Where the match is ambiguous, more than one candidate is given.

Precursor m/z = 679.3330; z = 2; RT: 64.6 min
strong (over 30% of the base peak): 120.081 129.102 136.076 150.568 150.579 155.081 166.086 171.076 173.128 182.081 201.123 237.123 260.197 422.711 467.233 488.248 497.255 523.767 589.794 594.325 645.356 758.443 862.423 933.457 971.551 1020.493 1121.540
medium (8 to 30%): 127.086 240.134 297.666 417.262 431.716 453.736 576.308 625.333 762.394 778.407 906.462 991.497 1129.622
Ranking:
  RIFGPGSM[Oxidation]ASTAF, probability 0.99
Modifications: oxidation on M8 | Chemical formula: C60H92N16O18S | Calculated mass: 1356.6496 Da | Precursor error: +1.3 ppm | Share of listed intensity explained: 30% | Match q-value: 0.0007 | Protein: Rho family-interacting cell polarization regulator 1 (RIPOR1, Q6ZS17) | Protein positions: 1211-1223 | Species: Homo sapiens
Matched peaks:
120.081 → Imm-F
166.086 → y1
237.123 → y2
417.262 → b3
422.711 → b8-H2O++
431.716 → b8++
467.233 → b9++
862.423 → b8
933.457 → b9
1020.493 → b10
1121.540 → b11

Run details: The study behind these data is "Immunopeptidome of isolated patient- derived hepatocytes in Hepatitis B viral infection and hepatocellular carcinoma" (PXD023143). This sample is of Homo sapiens origin. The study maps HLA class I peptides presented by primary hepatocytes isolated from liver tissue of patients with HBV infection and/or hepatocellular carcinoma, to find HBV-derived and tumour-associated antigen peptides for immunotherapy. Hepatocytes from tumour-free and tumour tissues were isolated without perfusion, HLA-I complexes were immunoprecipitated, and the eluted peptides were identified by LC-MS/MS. The sample: extract: HLA-I bound peptides (immunoprecipitation). Keep in mind that nobody digested this sample with a protease before measuring it. Recorded with HCD fragmentation (instrument: Orbitrap Fusion Lumos).